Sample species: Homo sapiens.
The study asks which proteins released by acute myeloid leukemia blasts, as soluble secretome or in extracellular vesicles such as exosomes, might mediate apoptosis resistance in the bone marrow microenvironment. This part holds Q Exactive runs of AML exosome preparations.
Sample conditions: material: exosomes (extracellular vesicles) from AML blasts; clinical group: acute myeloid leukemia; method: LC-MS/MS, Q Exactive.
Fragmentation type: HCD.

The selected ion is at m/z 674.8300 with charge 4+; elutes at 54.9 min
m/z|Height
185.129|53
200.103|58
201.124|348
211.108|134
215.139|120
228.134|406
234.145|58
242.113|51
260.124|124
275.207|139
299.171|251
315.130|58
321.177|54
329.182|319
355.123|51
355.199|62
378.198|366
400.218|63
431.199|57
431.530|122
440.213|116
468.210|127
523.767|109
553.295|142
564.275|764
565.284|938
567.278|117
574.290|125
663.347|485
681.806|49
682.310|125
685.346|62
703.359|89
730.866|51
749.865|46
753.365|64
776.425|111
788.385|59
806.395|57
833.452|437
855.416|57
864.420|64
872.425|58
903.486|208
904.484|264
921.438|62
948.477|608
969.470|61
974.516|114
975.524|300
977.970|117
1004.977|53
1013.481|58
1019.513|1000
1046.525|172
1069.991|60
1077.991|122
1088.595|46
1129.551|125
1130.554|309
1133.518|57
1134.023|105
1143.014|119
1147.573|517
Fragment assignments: y2 +SK 234.15, y3 +S 321.18, y4 +G 378.20, y5 +W 564.28, y6 +V 663.35, y7 +L 776.43, y8 +G 833.45, y9 +D 948.48, y10 +A 1019.51, y11 +Q 1147.57, y11^2 574.29, y11-18 1129.55, y11-17 1130.55, y11-18^2 565.28, internal QA 200.10, internal SI 201.12, internal QAD 315.13, internal SIQ 329.18, internal SIQA 400.22
What it could be:
1. TDM[+15.9949]AKLEEC[+57.0215]VRSIQADGLVWGSSK - strong
PTMs: oxidation on M3 and carbamidomethylation on C9; Chemical formula: C113H186N32O40S2; Monoisotopic mass: 2695.2946 Da; Explained intensity: 58%; Bonds covered: 10 of 23; Protein: Elongation factor 1-beta (EEF1B2, P24534); Protein positions: 153-176; Observed mass: 2695.291 Da; Stretches of unproven order: T1-I13, S23-K24